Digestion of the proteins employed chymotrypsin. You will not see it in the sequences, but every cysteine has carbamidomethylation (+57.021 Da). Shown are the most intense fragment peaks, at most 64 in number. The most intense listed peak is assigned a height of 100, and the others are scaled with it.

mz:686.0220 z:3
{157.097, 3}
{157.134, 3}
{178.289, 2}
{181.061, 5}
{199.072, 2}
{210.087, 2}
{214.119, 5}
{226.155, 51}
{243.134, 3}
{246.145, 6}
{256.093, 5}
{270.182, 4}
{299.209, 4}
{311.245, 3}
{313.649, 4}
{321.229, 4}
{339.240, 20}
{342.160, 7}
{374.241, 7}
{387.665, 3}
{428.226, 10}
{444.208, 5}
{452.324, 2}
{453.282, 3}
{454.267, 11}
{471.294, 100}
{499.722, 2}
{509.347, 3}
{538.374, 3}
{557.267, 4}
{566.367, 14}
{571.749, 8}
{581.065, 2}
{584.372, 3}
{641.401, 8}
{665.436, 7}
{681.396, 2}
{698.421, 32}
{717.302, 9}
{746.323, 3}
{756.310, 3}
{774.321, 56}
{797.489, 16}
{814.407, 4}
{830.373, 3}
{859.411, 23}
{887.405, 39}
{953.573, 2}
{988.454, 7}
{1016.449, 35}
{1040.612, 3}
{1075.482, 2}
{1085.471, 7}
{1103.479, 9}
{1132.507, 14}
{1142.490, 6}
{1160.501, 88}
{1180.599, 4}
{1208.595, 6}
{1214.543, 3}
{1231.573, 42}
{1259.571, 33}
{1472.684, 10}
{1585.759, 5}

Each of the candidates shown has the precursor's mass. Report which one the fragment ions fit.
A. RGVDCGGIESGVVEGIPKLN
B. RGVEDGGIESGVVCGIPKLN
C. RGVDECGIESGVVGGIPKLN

RGVDECGIESGVVGGIPKLN, candidate C. Matched b and y ion counts: 8 for A, 8 for B and 22 for C.

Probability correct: 0.99
Peak annotations:
471.294 → y4
1160.501 → b11
774.321 → b7
226.155 → PK internal
1231.573 → a12
887.405 → b8
1016.449 → b9
1259.571 → b12
698.421 → y7
859.411 → a8
339.240 → IPK internal
797.489 → y8
1132.507 → a11
454.267 → y4-NH3
428.226 → b4
1472.684 → b15
717.302 → b6
1103.479 → b10
641.401 → y6
571.749 → b11-H2O++
988.454 → a9
1085.471 → b10-H2O
374.241 → y3
246.145 → y2
1142.490 → b11-H2O
1585.759 → b16
214.119 → VGG internal
444.208 → b8++
557.267 → b5
243.134 → IE internal
1040.612 → y11
584.372 → y5
157.097 → GV internal
756.310 → b7-H2O
453.282 → y4-H2O
746.323 → a7
387.665 → b7++
953.573 → y10
452.324 → IPKL internal
499.722 → b9-H2O++
681.396 → y7-NH3
1075.482 → a10